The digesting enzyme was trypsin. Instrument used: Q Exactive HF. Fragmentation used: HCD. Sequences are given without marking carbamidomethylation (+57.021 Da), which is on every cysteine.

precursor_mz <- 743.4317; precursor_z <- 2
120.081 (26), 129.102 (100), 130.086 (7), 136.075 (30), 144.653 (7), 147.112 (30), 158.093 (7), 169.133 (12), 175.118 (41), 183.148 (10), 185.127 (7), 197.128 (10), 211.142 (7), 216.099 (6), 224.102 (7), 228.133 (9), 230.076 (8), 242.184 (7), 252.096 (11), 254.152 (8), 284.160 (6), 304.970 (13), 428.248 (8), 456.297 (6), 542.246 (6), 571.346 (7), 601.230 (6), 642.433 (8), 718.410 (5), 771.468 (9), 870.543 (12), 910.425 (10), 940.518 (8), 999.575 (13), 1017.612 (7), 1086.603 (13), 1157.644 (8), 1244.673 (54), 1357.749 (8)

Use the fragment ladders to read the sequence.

The precursor's neutral mass is 1484.849 Da, given m/z 743.4317 and charge 2+.

We read the y series from the C-terminus, starting from water plus a proton (19.018):
y1 175.118: +156.100 = R
y? 642.433: +467.315 = an unresolved gap
y? 771.468: +129.035 = E
y? 870.543: +99.075 = V
y? 999.575: +129.032 = E
y? 1086.603: +87.028 = S
y? 1157.644: +71.041 = A
y? 1244.673: +87.029 = S
y? 1357.749: +113.076 = L/I
Delta (MH+ - last y): 128.11 = K

Sequence with mass gaps: KLSASEVE[gap 467.315]R. Read L as L or I.

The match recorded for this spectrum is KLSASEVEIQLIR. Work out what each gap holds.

467.315: IQLI, 467.311 by calculation
Calculated mass 1484.856 Da; observed 1484.849 Da.

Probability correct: 99%
Identified fragments: 158.093 y1-NH3, 175.118 y1, 242.184 b2, 642.433 y5, 771.468 y6, 870.543 y7, 999.575 y8, 1086.603 y9, 1157.644 y10, 1244.673 y11, 1357.749 y12